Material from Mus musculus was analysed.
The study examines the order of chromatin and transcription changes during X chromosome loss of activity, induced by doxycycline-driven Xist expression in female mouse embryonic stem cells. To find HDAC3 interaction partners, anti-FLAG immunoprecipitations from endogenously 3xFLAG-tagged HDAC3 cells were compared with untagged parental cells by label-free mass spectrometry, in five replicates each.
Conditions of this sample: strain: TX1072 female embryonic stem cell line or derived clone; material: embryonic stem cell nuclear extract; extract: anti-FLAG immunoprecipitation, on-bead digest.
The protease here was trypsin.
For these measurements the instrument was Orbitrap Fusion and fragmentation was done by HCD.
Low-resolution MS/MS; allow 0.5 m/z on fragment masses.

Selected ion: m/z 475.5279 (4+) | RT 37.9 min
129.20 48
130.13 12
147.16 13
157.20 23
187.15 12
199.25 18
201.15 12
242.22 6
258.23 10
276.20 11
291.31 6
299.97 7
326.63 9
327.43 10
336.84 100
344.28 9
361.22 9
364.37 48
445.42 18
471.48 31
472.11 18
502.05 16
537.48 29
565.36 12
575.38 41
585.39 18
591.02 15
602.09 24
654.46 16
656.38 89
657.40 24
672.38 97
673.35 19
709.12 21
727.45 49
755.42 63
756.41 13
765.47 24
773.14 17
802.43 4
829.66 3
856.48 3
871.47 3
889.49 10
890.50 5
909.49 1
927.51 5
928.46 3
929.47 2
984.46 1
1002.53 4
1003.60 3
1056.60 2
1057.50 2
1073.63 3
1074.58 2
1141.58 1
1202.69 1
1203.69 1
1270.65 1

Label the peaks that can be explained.
656.38 (y5-H2O), 129.20 (y1-H2O), 537.48 (y9 2+), 657.40 (y5-H2O isotope), 602.09 (y10 2+), 709.12 (y12 2+), 445.42 (y7 2+), 773.14 (y13 2+), 502.05 (y8 2+), 591.02 (y15 3+), 147.16 (y1), 276.20 (y2), 258.23 (y2-H2O), 889.49 (y7), 242.22 (b2), 890.50 (y7 isotope), 1002.53 (y8), 802.43 (y6), 829.66 (y14 2+), 871.47 (y7-H2O), 1003.60 (y8 isotope), 1073.63 (y9), 1056.60 (y9-NH3), 1057.50 (y9-NH3 isotope), 1202.69 (y10), 1203.69 (y10 isotope)

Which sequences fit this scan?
{"KLLKDVEALSQRLEEK": "99%"}

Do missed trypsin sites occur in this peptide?
3, C-terminal to K1, K4 and R12.

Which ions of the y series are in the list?
y1, y2, y6, y7, y8, y9, y10, y12, y13, y14 and y15.